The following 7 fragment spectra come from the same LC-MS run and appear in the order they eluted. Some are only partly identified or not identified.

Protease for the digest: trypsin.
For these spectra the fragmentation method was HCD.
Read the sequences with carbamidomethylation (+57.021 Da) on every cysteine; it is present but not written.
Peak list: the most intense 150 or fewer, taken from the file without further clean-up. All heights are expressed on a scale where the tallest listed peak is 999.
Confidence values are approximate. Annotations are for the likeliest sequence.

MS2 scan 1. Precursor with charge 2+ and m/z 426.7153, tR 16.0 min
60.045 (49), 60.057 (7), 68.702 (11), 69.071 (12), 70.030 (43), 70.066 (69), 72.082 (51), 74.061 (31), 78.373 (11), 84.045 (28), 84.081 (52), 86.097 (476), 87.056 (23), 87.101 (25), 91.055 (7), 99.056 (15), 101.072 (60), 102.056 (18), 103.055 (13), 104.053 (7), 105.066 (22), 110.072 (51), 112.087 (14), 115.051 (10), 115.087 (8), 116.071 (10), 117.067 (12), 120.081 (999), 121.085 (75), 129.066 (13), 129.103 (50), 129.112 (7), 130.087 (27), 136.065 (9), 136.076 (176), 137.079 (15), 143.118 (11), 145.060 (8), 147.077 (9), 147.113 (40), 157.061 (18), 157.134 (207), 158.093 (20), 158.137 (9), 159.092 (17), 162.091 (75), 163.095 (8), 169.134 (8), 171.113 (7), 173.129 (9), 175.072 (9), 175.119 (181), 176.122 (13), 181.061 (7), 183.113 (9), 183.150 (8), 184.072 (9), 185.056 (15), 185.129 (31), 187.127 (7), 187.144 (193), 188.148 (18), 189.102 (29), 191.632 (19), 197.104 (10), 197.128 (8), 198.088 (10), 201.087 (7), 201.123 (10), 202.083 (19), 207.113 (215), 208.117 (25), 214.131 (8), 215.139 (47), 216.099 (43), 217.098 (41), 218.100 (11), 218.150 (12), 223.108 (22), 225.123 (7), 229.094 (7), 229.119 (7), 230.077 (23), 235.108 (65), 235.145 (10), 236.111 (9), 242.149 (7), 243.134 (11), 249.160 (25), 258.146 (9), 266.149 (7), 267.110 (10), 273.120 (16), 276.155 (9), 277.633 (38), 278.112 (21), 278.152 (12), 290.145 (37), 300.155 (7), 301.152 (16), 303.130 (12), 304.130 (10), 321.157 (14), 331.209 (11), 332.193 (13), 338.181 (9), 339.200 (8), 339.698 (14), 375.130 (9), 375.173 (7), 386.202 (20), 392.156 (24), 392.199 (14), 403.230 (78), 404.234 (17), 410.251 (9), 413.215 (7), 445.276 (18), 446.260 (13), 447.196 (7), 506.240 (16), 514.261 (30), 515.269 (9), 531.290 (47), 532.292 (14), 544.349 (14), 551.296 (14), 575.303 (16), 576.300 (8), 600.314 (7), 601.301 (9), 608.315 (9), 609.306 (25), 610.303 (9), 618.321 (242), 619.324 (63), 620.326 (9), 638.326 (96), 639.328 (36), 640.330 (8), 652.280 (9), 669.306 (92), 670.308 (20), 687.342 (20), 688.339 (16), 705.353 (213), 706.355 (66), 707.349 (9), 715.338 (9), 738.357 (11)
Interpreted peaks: 60.045 S immonium, 84.045 Q-NH3 immonium, 86.097 L/I immonium, 87.101 L/I immonium isotope, 101.072 Q immonium, 112.087 R-NH3 immonium, 120.081 F immonium, 121.085 F immonium isotope, 129.112 R immonium, 147.077 internal SS-CO, 157.061 internal SS-H2O, 158.093 y1-NH3, 175.072 internal SS, 175.119 y1, 176.122 y1 isotope, 198.088 internal SQ-H2O, 201.123 internal LD-CO, 207.113 a2, 208.117 a2 isotope, 216.099 internal SQ, 217.098 b2-H2O, 218.100 b2-H2O isotope, 229.119 internal LD, 235.108 b2, 236.111 b2 isotope, 242.149 internal QL, 266.149 y4^2+, 273.120 y2-NH3, 290.145 y2, 301.152 y5-NH3^2+, 303.130 internal SSQ, 386.202 y3-NH3, 403.230 y3, 404.234 y3 isotope, 514.261 y4-NH3, 515.269 y4-NH3 isotope, 531.290 y4, 532.292 y4 isotope, 600.314 y5-H2O, 618.321 y5, 619.324 y5 isotope, 620.326 y5 2nd isotope, 687.342 y6-H2O, 688.339 y6-H2O isotope, 705.353 y6, 706.355 y6 isotope
Shortlist:
1) FSSQLDR (prob. 99%)
Chemical formula: C36H57N11O13
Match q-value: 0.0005
Neutral mass: 851.416 Da

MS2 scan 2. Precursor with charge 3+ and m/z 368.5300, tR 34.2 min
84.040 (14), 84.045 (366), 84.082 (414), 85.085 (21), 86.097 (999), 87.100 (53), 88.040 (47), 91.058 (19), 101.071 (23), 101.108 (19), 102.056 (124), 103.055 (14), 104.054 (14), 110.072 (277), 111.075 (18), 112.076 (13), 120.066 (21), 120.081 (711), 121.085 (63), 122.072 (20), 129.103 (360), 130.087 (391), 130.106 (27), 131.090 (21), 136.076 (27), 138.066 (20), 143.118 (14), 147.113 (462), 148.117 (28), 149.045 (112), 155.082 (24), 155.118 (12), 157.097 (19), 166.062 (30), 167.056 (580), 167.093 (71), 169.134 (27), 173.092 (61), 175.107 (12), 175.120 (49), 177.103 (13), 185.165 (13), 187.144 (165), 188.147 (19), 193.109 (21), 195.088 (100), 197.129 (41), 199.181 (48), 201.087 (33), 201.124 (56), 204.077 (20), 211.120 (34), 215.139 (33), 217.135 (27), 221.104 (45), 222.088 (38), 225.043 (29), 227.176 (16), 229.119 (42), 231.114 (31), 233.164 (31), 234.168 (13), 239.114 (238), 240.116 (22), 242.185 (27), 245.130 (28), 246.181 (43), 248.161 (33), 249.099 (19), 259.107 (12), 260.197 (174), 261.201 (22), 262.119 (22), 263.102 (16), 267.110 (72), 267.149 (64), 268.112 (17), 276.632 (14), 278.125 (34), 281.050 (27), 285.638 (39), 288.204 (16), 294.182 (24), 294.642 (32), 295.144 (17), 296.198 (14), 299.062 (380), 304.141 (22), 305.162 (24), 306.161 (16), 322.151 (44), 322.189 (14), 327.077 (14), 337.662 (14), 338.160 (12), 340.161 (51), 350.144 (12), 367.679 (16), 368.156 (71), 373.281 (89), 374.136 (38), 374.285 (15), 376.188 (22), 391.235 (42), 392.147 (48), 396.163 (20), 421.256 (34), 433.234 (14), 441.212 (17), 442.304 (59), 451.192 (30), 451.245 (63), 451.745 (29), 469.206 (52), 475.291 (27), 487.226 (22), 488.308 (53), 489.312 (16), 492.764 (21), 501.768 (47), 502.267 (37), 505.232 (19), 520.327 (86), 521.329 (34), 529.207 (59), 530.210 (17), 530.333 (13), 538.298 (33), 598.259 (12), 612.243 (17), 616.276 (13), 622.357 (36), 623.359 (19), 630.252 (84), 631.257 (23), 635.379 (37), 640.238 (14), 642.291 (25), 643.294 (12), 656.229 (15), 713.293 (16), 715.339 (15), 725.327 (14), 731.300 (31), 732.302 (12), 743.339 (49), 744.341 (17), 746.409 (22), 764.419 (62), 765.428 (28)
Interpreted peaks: 84.045 E-H2O immonium, 84.082 K-NH3 immonium, 85.085 K-NH3 immonium isotope, 86.097 L/I immonium, 87.100 L/I immonium isotope, 88.040 D immonium, 101.108 K immonium, 102.056 E immonium, 110.072 H immonium, 111.075 H immonium isotope, 120.081 F immonium, 121.085 F immonium isotope, 129.103 y1-H2O, 130.087 y1-NH3, 130.106 y1-H2O isotope, 131.090 y1-NH3 isotope, 147.113 y1, 148.117 y1 isotope, 175.107 a2, 187.144 y3^2+, 199.181 internal LL-CO, 201.124 internal DL-CO, 211.120 internal TH-CO, 221.104 internal TH-H2O, 227.176 internal LL, 229.119 internal DL, 239.114 internal TH, 240.116 internal TH isotope, 242.185 y2-H2O, 249.099 internal HE-H2O, 260.197 y2, 261.201 y2 isotope, 263.102 internal FD, 267.110 internal HE, 268.112 internal HE isotope, 322.151 b3-H2O, 340.161 b3, 350.144 internal THE-H2O, 368.156 internal THE, 373.281 y3, 374.136 internal EFD-H2O, 374.285 y3 isotope, 376.188 internal FDL, 392.147 internal EFD, 441.212 a4, 451.192 b4-H2O, 451.245 y7^2+, 451.745 y7^2+ isotope, 469.206 b4, 488.308 y4, 489.312 y4 isotope, 492.764 y8-H2O^2+, 501.768 y8^2+, 502.267 y8^2+ isotope, 505.232 internal EFDL, 529.207 internal HEFD, 530.210 internal HEFD isotope, 598.259 b5-H2O, 616.276 b5, 635.379 y5, 713.293 b6-H2O, 731.300 b6, 732.302 b6 isotope, 746.409 y6-H2O, 764.419 y6, 765.428 y6 isotope
Shortlist:
1) TTHEFDLLK (prob. 99%)
Chemical formula: C50H78N12O16
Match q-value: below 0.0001
Neutral mass: 1102.568 Da

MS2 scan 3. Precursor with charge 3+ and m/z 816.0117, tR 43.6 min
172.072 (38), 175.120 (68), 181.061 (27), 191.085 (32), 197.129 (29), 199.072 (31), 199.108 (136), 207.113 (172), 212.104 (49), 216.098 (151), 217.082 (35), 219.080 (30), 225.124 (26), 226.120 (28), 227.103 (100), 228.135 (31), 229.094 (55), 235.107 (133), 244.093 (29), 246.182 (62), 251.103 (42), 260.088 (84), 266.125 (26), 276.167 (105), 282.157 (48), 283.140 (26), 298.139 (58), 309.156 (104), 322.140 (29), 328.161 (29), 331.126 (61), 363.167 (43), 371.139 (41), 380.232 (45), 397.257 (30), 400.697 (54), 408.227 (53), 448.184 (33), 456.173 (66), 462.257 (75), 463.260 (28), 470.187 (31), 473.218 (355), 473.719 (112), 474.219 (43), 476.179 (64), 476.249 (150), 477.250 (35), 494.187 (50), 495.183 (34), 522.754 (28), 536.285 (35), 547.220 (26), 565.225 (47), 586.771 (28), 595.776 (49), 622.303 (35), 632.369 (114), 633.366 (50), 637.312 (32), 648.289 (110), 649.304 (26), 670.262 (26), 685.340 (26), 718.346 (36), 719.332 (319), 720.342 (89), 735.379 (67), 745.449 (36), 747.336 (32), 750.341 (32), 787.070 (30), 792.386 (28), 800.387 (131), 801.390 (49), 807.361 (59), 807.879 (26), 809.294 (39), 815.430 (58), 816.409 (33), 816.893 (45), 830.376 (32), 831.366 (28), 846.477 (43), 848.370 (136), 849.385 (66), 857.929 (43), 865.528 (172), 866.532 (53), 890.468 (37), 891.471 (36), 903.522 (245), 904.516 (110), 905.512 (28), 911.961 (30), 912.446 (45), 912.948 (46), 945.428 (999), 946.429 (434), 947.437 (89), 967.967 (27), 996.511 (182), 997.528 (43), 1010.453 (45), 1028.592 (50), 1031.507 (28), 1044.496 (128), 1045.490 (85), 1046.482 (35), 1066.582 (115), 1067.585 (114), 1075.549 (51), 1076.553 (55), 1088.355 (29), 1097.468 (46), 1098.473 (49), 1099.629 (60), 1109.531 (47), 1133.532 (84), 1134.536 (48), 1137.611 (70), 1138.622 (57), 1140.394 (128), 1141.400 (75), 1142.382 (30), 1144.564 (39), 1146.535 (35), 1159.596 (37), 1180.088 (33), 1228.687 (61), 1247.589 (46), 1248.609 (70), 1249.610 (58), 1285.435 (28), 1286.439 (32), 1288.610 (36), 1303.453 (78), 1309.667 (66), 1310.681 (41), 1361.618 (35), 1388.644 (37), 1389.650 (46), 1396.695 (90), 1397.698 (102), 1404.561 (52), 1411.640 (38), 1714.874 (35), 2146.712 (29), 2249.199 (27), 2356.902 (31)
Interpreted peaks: 175.120 y1, 199.072 b2-NH3, 216.098 b2, 244.093 internal AGD, 276.167 y2, 298.139 internal PEA, 363.167 b3, 470.187 internal PEAGD, 473.218 y9^2+, 473.719 y9^2+ isotope, 474.219 y9^2+ 2nd isotope, 476.249 y4, 477.250 y4 isotope, 522.754 y10^2+, 547.220 b5-H2O, 565.225 b5, 648.289 y6, 719.332 y7, 720.342 y7 isotope, 809.294 b7, 848.370 y8, 945.428 y9, 946.429 y9 isotope, 947.437 y9 2nd isotope, 1044.496 y10, 1045.490 y10 isotope, 1140.394 b10, 1141.400 b10 isotope, 1286.439 b11-NH3, 1288.610 y12-H2O, 1303.453 b11
Shortlist:
1) SQFSDDETDDYVVPEAGDAETR (prob. 99%)
Chemical formula: C101H148N26O45
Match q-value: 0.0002
Neutral mass: 2445.013 Da

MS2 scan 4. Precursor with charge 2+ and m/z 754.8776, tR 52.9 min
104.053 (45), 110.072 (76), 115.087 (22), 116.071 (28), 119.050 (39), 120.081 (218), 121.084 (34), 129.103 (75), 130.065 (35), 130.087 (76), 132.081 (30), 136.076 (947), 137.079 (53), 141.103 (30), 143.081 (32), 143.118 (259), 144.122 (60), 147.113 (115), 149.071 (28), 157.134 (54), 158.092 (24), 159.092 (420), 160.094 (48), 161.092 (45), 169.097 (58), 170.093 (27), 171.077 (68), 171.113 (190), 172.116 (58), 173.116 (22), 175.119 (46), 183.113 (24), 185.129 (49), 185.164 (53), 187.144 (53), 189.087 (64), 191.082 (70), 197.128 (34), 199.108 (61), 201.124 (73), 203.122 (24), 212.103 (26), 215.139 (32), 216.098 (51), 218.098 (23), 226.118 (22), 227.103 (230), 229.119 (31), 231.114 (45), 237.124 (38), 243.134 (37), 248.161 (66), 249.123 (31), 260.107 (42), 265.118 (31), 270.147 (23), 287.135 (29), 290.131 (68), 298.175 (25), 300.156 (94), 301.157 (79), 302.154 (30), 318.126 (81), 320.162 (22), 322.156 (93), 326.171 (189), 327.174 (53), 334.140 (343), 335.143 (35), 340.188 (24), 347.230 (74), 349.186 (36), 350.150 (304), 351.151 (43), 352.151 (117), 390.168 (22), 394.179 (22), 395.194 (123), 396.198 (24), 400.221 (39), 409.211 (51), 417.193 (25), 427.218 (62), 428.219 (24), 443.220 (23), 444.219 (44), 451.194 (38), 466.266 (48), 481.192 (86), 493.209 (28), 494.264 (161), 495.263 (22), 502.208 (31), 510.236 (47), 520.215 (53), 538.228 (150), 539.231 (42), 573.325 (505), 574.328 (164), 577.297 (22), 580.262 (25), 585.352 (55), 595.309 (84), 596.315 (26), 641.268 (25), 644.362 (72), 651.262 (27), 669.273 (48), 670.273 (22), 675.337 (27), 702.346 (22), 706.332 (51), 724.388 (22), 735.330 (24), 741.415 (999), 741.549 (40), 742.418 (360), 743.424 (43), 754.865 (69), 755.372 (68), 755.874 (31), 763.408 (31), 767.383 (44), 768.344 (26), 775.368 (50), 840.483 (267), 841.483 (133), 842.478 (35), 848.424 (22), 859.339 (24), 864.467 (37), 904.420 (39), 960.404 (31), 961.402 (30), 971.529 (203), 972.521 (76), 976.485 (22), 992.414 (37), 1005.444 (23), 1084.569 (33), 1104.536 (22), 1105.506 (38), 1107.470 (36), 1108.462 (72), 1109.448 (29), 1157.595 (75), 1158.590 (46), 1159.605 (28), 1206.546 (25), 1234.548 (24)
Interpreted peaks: 104.053 M immonium, 129.103 y1-H2O, 130.087 y1-NH3, 136.076 Y immonium, 137.079 Y immonium isotope, 141.103 internal PA-CO, 147.113 y1, 159.092 W immonium, 160.094 W immonium isotope, 161.092 a2, 169.097 internal PA, 171.077 b2-H2O, 183.113 internal VT-H2O, 189.087 b2, 197.128 internal VP, 199.108 internal PE-CO, 201.124 internal VT, 203.122 internal MV-CO, 227.103 internal PE, 229.119 internal EV, 231.114 internal MV, 237.124 internal TY-CO, 248.161 y2, 265.118 internal TY, 290.131 internal WM-CO, 318.126 internal WM, 322.156 internal YW-CO, 326.171 internal PEV, 327.174 internal PEV isotope, 334.140 b3-H2O, 335.143 b3-H2O isotope, 347.230 y3, 350.150 internal YW, 351.151 internal YW isotope, 352.151 b3, 395.194 internal PAPE, 396.198 internal PAPE isotope, 417.193 internal WMV, 427.218 internal PEVT, 428.219 internal PEVT isotope, 481.192 internal YWM, 494.264 internal PAPEV, 495.263 internal PAPEV isotope, 510.236 a4, 520.215 b4-H2O, 538.228 b4, 539.231 b4 isotope, 573.325 y5, 574.328 y5 isotope, 580.262 internal YWMV, 595.309 internal PAPEVT, 596.315 internal PAPEVT isotope, 644.362 y6, 651.262 b5-H2O, 669.273 b5, 670.273 b5 isotope, 724.388 y7-NH3, 741.415 y7, 742.418 y7 isotope, 743.424 y7 2nd isotope, 768.344 b6, 840.483 y8, 841.483 y8 isotope, 971.529 y9, 1157.595 y10, 1158.590 y10 isotope
Shortlist:
1) STYWMVPAPEVTK (prob. 99%)
Chemical formula: C70H105N15O20S
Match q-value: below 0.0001
Neutral mass: 1507.741 Da

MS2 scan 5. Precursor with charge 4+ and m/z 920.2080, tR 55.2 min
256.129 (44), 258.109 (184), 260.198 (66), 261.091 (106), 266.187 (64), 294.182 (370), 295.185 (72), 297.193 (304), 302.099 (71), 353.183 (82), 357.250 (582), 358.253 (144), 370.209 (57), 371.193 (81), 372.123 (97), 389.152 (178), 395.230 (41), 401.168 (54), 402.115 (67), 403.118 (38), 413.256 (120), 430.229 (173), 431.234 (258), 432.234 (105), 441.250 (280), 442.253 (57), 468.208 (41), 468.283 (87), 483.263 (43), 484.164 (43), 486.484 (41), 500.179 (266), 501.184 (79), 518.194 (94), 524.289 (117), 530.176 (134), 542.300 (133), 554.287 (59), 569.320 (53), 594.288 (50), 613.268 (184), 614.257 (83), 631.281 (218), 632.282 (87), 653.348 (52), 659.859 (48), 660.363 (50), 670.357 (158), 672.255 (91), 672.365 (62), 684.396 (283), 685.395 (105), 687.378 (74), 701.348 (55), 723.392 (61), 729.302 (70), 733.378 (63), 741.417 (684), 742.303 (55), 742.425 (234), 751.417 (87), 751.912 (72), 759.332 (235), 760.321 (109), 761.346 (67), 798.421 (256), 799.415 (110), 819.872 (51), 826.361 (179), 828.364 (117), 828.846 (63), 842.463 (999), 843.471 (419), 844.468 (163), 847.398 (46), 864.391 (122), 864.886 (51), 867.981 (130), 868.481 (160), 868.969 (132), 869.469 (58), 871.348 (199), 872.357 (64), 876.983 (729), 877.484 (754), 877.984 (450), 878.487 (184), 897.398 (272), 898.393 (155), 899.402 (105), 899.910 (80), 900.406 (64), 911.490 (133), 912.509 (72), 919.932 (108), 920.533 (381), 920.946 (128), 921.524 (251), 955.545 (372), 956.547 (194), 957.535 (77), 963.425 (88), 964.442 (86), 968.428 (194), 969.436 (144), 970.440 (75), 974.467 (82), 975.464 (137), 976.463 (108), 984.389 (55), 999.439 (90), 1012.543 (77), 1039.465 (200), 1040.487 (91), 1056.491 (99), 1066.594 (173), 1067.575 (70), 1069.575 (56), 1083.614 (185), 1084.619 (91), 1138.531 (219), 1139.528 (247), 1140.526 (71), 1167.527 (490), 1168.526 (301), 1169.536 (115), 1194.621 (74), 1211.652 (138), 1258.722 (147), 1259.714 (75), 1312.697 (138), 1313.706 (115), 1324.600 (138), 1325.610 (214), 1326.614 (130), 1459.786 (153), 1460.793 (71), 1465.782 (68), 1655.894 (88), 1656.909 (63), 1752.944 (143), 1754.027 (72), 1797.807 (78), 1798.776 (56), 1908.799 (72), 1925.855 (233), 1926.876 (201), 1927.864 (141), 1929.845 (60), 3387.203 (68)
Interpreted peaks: 256.129 internal TGP, 258.109 internal EQ, 260.198 y2, 261.091 b2, 294.182 internal PPV, 295.185 internal PPV isotope, 297.193 internal PAK, 302.099 internal DDA, 353.183 internal EQL-H2O, 357.250 y3, 358.253 y3 isotope, 370.209 internal QLQ, 371.193 internal EQL, 372.123 b3-H2O, 389.152 internal MEQ, 441.250 internal PPVF, 442.253 internal PPVF isotope, 468.283 y4-H2O, 500.179 b4-H2O, 501.184 b4-H2O isotope, 518.194 b4, 530.176 internal PSDDD, 542.300 y10^2+, 569.320 y5-H2O, 613.268 b5-H2O, 614.257 b5-NH3, 631.281 b5, 632.282 b5 isotope, 670.357 internal PPVFTQ, 684.396 y6, 685.395 y6 isotope, 723.392 y7-H2O, 741.417 y7, 742.303 b6-NH3, 742.425 y7 isotope, 759.332 b6, 828.364 b15^2+, 842.463 y8, 843.471 y8 isotope, 844.468 y8 2nd isotope, 867.981 y16-H2O^2+, 868.481 y16-NH3^2+, 876.983 y16^2+, 877.484 y16^2+ isotope, 877.984 y16^2+ 2nd isotope, 878.487 y16^2+ 3rd isotope, 955.545 y9, 956.547 y9 isotope, 963.425 b18^2+, 1066.594 y10-NH3, 1083.614 y10, 1084.619 y10 isotope, 1194.621 y11-NH3, 1211.652 y11, 1312.697 y12, 1313.706 y12 isotope, 1459.786 y13, 1460.793 y13 isotope, 1655.894 y15, 1656.909 y15 isotope, 1752.944 y16, 1797.807 b17, 1908.799 b18-NH3, 1925.855 b18
Shortlist:
1) EMEQLQPAKPSDDDAAAQPPVFTQQLTGPTEPLK (prob. 99%)
Chemical formula: C160H253N41O56S
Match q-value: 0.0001
Neutral mass: 3676.803 Da

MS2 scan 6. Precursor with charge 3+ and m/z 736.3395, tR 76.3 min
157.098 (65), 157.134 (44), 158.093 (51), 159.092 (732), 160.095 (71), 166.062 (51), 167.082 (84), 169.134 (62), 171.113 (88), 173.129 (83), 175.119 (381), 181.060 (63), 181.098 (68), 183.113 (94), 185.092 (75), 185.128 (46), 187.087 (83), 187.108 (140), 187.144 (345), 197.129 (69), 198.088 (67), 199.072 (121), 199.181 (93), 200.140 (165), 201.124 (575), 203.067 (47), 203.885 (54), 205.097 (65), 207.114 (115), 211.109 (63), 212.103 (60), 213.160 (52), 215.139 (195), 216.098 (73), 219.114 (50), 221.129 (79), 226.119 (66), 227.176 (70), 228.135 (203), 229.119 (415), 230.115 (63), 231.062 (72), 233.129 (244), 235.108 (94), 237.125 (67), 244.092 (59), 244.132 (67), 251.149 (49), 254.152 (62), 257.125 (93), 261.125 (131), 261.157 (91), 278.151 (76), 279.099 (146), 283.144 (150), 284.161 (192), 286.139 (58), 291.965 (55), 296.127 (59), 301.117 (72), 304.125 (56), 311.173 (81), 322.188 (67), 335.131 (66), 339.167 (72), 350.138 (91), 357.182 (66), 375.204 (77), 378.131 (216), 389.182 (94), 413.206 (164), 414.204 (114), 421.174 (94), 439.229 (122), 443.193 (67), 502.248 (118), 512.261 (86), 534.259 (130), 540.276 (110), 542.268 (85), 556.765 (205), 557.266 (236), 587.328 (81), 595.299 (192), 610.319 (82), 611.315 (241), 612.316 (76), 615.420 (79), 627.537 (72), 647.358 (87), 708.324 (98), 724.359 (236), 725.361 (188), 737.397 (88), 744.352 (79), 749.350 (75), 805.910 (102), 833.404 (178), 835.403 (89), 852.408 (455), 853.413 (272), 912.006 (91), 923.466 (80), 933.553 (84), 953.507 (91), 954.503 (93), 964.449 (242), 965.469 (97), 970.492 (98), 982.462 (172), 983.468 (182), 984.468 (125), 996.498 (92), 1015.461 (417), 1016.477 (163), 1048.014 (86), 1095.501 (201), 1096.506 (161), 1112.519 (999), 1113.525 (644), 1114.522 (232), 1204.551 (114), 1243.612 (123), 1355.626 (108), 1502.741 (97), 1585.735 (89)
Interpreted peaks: 158.093 y1-NH3, 159.092 W immonium, 160.095 W immonium isotope, 175.119 y1, 257.125 internal GQA, 279.099 b2, 301.117 internal DGQ, 322.188 y2, 375.204 internal AVFG, 389.182 internal PYQ, 421.174 internal YQE, 556.765 y8^2+, 557.266 y8^2+ isotope, 595.299 y4, 724.359 y5, 725.361 y5 isotope, 852.408 y6, 853.413 y6 isotope, 1015.461 y7, 1095.501 b10, 1096.506 b10 isotope, 1112.519 y8, 1113.525 y8 isotope, 1114.522 y8 2nd isotope, 1355.626 b12
Shortlist:
1) YDGQAAVFGWPYQECLFR (prob. 90%)
Chemical formula: C103H139N25O28S
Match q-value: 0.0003
Neutral mass: 2205.997 Da

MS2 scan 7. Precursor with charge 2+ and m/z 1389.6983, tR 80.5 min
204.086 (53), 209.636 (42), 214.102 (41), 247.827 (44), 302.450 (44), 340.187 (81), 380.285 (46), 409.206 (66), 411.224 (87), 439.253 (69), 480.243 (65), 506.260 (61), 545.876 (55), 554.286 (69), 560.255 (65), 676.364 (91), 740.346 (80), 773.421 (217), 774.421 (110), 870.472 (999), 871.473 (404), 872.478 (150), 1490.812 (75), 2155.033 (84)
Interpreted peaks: 340.187 internal PLE, 409.206 internal PPVD, 411.224 b4, 439.253 internal PLEV, 480.243 y4, 506.260 internal PPPVD, 554.286 internal PLEVD, 676.364 y6, 740.346 b7, 773.421 y7, 774.421 y7 isotope, 870.472 y8, 871.473 y8 isotope, 872.478 y8 2nd isotope
Shortlist:
1) APLEVDDVANLADVEDEIPPPVDAFK (prob. 60%)
2) other (prob. 40%)
Neutral mass: 2777.382 Da